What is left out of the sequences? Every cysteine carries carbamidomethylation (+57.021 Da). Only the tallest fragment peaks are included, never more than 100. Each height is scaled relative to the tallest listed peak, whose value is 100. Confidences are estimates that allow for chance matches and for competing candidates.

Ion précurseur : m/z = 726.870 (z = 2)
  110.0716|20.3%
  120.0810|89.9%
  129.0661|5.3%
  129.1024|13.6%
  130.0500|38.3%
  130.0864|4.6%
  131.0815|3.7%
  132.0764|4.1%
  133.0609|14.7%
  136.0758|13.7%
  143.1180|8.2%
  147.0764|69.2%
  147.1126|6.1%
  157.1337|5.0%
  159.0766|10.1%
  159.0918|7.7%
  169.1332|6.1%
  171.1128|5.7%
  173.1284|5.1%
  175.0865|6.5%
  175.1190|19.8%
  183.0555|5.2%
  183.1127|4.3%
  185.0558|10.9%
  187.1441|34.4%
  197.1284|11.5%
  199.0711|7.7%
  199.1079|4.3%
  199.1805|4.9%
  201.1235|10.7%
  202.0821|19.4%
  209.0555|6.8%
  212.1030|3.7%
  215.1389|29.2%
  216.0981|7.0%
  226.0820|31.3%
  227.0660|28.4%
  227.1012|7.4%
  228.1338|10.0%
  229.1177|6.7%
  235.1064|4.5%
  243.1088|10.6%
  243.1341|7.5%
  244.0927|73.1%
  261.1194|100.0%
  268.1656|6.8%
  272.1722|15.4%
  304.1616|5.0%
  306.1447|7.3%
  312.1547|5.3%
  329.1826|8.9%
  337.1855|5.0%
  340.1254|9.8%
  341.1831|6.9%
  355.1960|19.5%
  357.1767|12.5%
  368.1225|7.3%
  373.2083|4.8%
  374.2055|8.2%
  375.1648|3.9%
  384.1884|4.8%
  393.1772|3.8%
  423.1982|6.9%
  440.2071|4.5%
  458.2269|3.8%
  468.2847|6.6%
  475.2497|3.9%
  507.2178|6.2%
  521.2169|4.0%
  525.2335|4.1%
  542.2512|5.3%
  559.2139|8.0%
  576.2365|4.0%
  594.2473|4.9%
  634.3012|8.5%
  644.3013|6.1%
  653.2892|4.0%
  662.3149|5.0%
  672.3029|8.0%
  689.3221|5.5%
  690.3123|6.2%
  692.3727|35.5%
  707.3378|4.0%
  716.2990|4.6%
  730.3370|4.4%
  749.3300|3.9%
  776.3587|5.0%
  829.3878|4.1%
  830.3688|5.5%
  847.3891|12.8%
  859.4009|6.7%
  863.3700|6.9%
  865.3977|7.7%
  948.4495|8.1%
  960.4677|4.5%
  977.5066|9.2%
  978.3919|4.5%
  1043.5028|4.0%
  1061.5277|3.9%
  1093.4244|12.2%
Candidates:
- TGFSNSLSALTINQ: 99%
Chemical formula: C62H101N17O23 | Bonds covered: 11 of 13 | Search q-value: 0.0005 | Order not fixed by the main ion series: T1-G2, S8-A9
Peak identities: imm F at 120.0810; y1-H2O at 129.0661; y1-NH3 at 130.0500; a2 at 131.0815; y1 at 147.0764; b2 at 159.0766; internal SL-CO at 173.1284; internal SL-H2O at 183.1127; internal LT-CO at 187.1441; internal LT-H2O at 197.1284; internal SL at 201.1235; internal SN at 202.0821; internal LT at 215.1389; internal IN at 228.1338; internal FS at 235.1064; y2-H2O at 243.1088; y2-NH3 at 244.0927; y2 at 261.1194; b3 at 306.1447; internal TIN at 329.1826; y3-NH3 at 357.1767; internal SALT at 373.2083; y3 at 374.2055; b4-H2O at 375.1648; b4 at 393.1772; y4-NH3 at 458.2269; y4 at 475.2497; b5 at 507.2178; b6-H2O at 576.2365; b6 at 594.2473; b7-H2O at 689.3221; b7-NH3 at 690.3123; b7 at 707.3378; b8-H2O at 776.3587; b9-H2O at 847.3891; b9 at 865.3977; b10-H2O at 960.4677; b11-H2O at 1061.5277

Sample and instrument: The study's record names Spodoptera frugiperda and Trichoplusia ni. Conditions of this sample: strain: Sf21; material: cells; extract: tryptic peptides, high pH reversed-phase prefractionated; method: MaxQuant Andromeda peak list, HCD FTMS. Proteolysis was carried out with trypsin. Where isotope peaks gave a fragment's charge, it was converted to its singly charged m/z.